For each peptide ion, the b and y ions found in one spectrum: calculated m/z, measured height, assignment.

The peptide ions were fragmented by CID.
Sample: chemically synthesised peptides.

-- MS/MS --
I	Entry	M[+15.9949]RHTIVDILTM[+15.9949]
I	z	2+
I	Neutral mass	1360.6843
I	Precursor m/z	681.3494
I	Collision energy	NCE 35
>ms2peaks
- [267.101, 60] (y2)
- [304.144, 8] (b2)
- [328.171, 3] (b5^2+)
- [377.705, 2] (b6^2+)
- [380.185, 43] (y3)
- [435.219, 56] (b7^2+)
- [441.203, 6] (b3)
- [491.761, 71] (b8^2+)
- [493.269, 26] (y4)
- [529.781, 3] (y9^2+)
- [542.250, 12] (b4)
- [548.303, 73] (b9^2+)
- [598.826, 99] (b10^2+)
- [608.296, 28] (y5)
- [655.334, 36] (b5)
- [707.364, 16] (y6)
- [754.403, 58] (b6)
- [820.448, 3] (y7)
- [869.430, 58] (b7)
- [921.496, 3] (y8)
- [982.514, 82] (b8)
- [1058.555, 7] (y9)
- [1095.598, 100] (b9)
- [1196.646, 14] (b10)

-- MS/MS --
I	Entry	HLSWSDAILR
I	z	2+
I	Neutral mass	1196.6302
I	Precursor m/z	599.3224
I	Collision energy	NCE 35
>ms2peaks
- [251.150, 41] (b2)
- [288.203, 1] (y2)
- [338.182, 4] (b3)
- [472.324, 15] (y4)
- [512.267, 1] (b9^2+)
- [524.262, 3] (b4)
- [530.793, 2] (y9^2+)
- [587.351, 5] (y5)
- [674.383, 10] (y6)
- [726.321, 10] (b6)
- [860.462, 18] (y7)
- [910.442, 2] (b8)
- [947.495, 100] (y8)
- [1023.526, 3] (b9)
- [1060.579, 15] (y9)

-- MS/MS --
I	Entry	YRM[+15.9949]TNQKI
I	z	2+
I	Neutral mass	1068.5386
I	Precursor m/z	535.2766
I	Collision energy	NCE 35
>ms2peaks
- [260.197, 15] (y2)
- [320.172, 8] (b2)
- [341.652, 4] (b5^2+)
- [388.255, 8] (y3)
- [405.682, 8] (b6^2+)
- [453.745, 8] (y7^2+)
- [467.207, 4] (b3)
- [469.729, 50] (b7^2+)
- [502.298, 12] (y4)
- [568.255, 12] (b4)
- [682.298, 38] (b5)
- [810.356, 100] (b6)
- [938.451, 4] (b7)

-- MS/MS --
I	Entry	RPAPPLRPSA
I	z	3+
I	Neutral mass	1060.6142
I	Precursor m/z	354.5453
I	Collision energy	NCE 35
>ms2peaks
- [211.629, 8] (b4^2+)
- [254.161, 46] (b2)
- [260.156, 10] (b5^2+)
- [274.140, 24] (y3)
- [316.698, 3] (b6^2+)
- [320.692, 5] (y6^2+)
- [325.198, 17] (b3)
- [369.219, 9] (y7^2+)
- [394.748, 7] (b7^2+)
- [404.737, 100] (y8^2+)
- [422.251, 5] (b4)
- [430.241, 7] (y4)
- [486.791, 5] (b9^2+)
- [543.325, 7] (y5)
- [640.378, 20] (y6)

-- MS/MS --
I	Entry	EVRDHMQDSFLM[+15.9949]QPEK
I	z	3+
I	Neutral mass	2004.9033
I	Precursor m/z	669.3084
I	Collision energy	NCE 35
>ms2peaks
- [276.155, 2] (y2)
- [319.156, 5] (b5^2+)
- [373.208, 18] (y3)
- [381.197, 2] (y6^2+)
- [384.677, 10] (b6^2+)
- [385.219, 3] (b3)
- [448.706, 21] (b7^2+)
- [454.731, 3] (y7^2+)
- [498.247, 2] (y8^2+)
- [500.246, 5] (b4)
- [501.267, 5] (y4)
- [506.219, 25] (b8^2+)
- [549.735, 22] (b9^2+)
- [555.760, 1] (y9^2+)
- [619.790, 15] (y10^2+)
- [623.269, 20] (b10^2+)
- [637.305, 35] (b5)
- [648.302, 100] (y5)
- [679.812, 11] (b11^2+)
- [685.310, 6] (y11^2+)
- [753.839, 18] (y12^2+)
- [761.386, 42] (y6)
- [768.346, 17] (b6)
- [811.353, 2] (y13^2+)
- [817.359, 27] (b13^2+)
- [865.885, 2] (b14^2+)
- [889.403, 6] (y14^2+)
- [896.404, 3] (b7)
- [908.455, 22] (y7)
- [930.406, 12] (b15^2+)
- [995.487, 26] (y8)
- [1011.431, 2] (b8)
- [1110.514, 26] (y9)
- [1238.572, 7] (y10)
- [1245.532, 2] (b10)

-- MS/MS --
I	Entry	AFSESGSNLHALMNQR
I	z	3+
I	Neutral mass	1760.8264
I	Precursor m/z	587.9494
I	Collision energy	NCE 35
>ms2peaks
- [219.113, 5] (b2)
- [306.145, 2] (b3)
- [417.220, 3] (y3)
- [435.187, 3] (b4)
- [515.733, 7] (b10^2+)
- [522.219, 2] (b5)
- [548.261, 2] (y4)
- [579.241, 3] (b6)
- [620.814, 15] (y11^2+)
- [661.345, 4] (y5)
- [664.330, 26] (y12^2+)
- [728.852, 12] (y13^2+)
- [730.335, 2] (b14^2+)
- [732.382, 1] (y6)
- [772.368, 100] (y14^2+)

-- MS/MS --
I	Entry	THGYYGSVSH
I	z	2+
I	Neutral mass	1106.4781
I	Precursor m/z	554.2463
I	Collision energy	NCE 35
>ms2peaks
- [239.114, 42] (b2)
- [243.109, 10] (y2)
- [296.135, 3] (b3)
- [342.177, 2] (y3)
- [383.661, 2] (b7^2+)
- [406.682, 5] (y7^2+)
- [429.209, 2] (y4)
- [459.199, 10] (b4)
- [476.712, 15] (b9^2+)
- [486.231, 6] (y5)
- [503.723, 8] (y9^2+)
- [622.262, 8] (b5)
- [649.294, 14] (y6)
- [766.315, 2] (b7)
- [812.357, 9] (y7)
- [865.384, 5] (b8)
- [869.379, 100] (y8)
- [952.416, 14] (b9)

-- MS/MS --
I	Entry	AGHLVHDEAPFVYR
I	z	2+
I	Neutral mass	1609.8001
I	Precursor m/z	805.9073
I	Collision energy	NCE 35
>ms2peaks
- [266.125, 2] (b3)
- [338.182, 1] (y2)
- [379.209, 4] (b4)
- [478.277, 8] (b5)
- [567.272, 2] (y9^2+)
- [587.786, 2] (b11^2+)
- [615.336, 5] (b6)
- [616.807, 2] (y10^2+)
- [673.349, 2] (y11^2+)
- [681.372, 7] (y5)
- [718.852, 2] (b13^2+)
- [730.363, 5] (b7)
- [741.878, 100] (y12^2+)
- [752.409, 7] (y6)
- [770.389, 4] (y13^2+)
- [859.406, 4] (b8)
- [881.452, 8] (y7)
- [930.443, 5] (b9)
- [996.479, 8] (y8)
- [1133.537, 22] (y9)
- [1232.606, 11] (y10)
- [1273.632, 2] (b12)
- [1345.690, 2] (y11)
- [1436.696, 3] (b13)

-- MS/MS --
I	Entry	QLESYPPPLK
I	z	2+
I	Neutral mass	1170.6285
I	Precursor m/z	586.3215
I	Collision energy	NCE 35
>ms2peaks
- [242.150, 4] (b2)
- [260.197, 2] (y2)
- [357.250, 2] (y3)
- [357.713, 3] (y6^2+)
- [371.193, 4] (b3)
- [401.229, 4] (y7^2+)
- [454.302, 9] (y4)
- [458.225, 2] (b4)
- [465.750, 1] (y8^2+)
- [522.292, 2] (y9^2+)
- [551.355, 100] (y5)
- [621.288, 6] (b5)
- [714.419, 9] (y6)
- [801.451, 12] (y7)
- [815.393, 14] (b7)
- [912.446, 8] (b8)
- [930.493, 17] (y8)
- [1025.530, 2] (b9)

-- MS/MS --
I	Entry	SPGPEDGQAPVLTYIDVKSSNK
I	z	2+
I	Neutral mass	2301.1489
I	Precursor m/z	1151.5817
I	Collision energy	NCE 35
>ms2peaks
- [435.220, 5] (y4)
- [563.315, 6] (y5)
- [583.236, 7] (b6)
- [662.383, 16] (y6)
- [732.409, 2] (y13^2+)
- [768.316, 3] (b8)
- [777.410, 9] (y7)
- [839.353, 8] (b9)
- [860.467, 7] (y16^2+)
- [890.494, 4] (y8)
- [917.981, 3] (y17^2+)
- [977.991, 1] (b19^2+)
- [982.502, 2] (y18^2+)
- [1021.507, 3] (b20^2+)
- [1031.029, 15] (y19^2+)
- [1035.474, 6] (b11)
- [1053.557, 13] (y9)
- [1059.539, 100] (y20^2+)
- [1078.529, 6] (b21^2+)
- [1108.066, 11] (y21^2+)
- [1154.605, 3] (y10)
- [1249.606, 4] (b13)
- [1267.689, 11] (y11)
- [1366.758, 2] (y12)
- [1412.669, 2] (b14)
- [1463.810, 49] (y13)
- [1525.753, 5] (b15)
- [1534.848, 19] (y14)
- [1640.780, 15] (b16)
- [1662.906, 2] (y15)
- [1719.928, 22] (y16)
- [1739.849, 5] (b17)
- [1834.954, 3] (y17)
- [1867.944, 5] (b18)

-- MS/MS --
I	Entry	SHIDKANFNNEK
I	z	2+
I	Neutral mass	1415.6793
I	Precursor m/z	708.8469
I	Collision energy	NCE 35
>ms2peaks
- [225.098, 57] (b2)
- [276.155, 4] (y2)
- [338.182, 54] (b3)
- [390.198, 10] (y3)
- [453.209, 53] (b4)
- [482.746, 3] (y8^2+)
- [504.241, 19] (y4)
- [514.251, 2] (b9^2+)
- [540.259, 2] (y9^2+)
- [571.273, 3] (b10^2+)
- [581.304, 23] (b5)
- [596.801, 24] (y10^2+)
- [635.794, 23] (b11^2+)
- [651.310, 24] (y5)
- [652.341, 24] (b6)
- [665.331, 27] (y11^2+)
- [765.353, 42] (y6)
- [766.384, 34] (b7)
- [836.390, 77] (y7)
- [913.453, 18] (b8)
- [964.485, 71] (y8)
- [1027.496, 13] (b9)
- [1079.512, 100] (y9)
- [1141.538, 13] (b10)
- [1192.596, 81] (y10)
- [1270.581, 9] (b11)

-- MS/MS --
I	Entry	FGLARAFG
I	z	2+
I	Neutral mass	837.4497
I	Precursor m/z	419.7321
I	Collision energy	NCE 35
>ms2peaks
- [205.097, 45] (b2)
- [223.108, 11] (y2)
- [273.163, 15] (b5^2+)
- [294.145, 4] (y3)
- [308.682, 2] (b6^2+)
- [318.181, 61] (b3)
- [346.198, 3] (y7^2+)
- [382.216, 70] (b7^2+)
- [389.218, 8] (b4)
- [450.246, 25] (y4)
- [521.283, 100] (y5)
- [545.319, 14] (b5)
- [616.357, 20] (b6)
- [634.367, 70] (y6)
- [691.389, 45] (y7)
- [763.425, 2] (b7)

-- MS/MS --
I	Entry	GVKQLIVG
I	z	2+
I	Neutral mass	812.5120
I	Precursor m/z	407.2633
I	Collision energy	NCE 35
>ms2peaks
- [157.097, 2] (b2)
- [175.108, 27] (y2)
- [288.192, 8] (y3)
- [320.213, 5] (b6^2+)
- [369.747, 100] (b7^2+)
- [378.753, 2] (y7^2+)
- [401.276, 2] (y4)
- [526.335, 10] (b5)
- [529.334, 2] (y5)
- [639.419, 62] (b6)
- [657.429, 9] (y6)